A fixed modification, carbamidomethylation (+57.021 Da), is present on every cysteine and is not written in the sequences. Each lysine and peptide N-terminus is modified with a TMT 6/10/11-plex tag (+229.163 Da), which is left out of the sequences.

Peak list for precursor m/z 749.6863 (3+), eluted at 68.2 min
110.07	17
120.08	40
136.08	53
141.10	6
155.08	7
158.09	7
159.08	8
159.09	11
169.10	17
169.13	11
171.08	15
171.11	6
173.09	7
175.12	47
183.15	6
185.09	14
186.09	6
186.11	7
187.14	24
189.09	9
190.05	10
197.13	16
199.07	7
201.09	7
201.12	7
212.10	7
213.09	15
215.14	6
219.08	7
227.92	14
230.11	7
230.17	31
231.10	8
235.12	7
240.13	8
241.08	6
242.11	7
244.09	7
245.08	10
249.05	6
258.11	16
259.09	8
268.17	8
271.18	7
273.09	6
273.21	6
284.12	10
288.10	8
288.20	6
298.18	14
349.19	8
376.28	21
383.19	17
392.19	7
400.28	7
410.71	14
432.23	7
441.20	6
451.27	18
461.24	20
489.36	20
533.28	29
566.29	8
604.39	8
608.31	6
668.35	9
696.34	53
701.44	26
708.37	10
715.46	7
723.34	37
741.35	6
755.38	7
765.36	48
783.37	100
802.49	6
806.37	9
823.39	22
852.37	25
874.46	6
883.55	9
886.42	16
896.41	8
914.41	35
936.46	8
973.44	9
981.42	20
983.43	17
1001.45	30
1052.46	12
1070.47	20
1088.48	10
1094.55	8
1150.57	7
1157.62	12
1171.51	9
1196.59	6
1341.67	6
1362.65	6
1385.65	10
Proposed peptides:
* ACFDEEATGTIQEDYLR 99%
PTMs: only the fixed ones; Theoretical neutral mass: 2246.0364 Da; Intensity explained: 28%; Backbone bonds with an ion: 12 of 16; Precursor neutral mass: 2246.037 Da; Termini: one end was not made by the enzyme
Ion assignments:
ion	m/z
immonium F	120.08
immonium Y	136.08
y_1-NH3	158.09
y_1	175.12
ATG-H2O internal	212.10
ATG internal	230.11
tag ion	230.17
y_2-NH3	271.18
a_1	273.21
y_2	288.20
y_3	451.27
b_2	461.24
y_4	566.29
b_3	608.31
b_4	723.34
y_6-NH3	806.37
y_6	823.39
b_5	852.37
b_6	981.42
b_7	1052.46
y_9	1094.55

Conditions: The analysed material came from Homo sapiens. Sample conditions: strain: HEK293; material: cell lysate; treatment: anti-myc co-immunoprecipitation (PMP22 bait); extract: anti-myc immunoprecipitate; method: TMT 6-plex, MudPIT LC-MS/MS. Digestion enzyme: trypsin. Tandem mass spectra were obtained by HCD.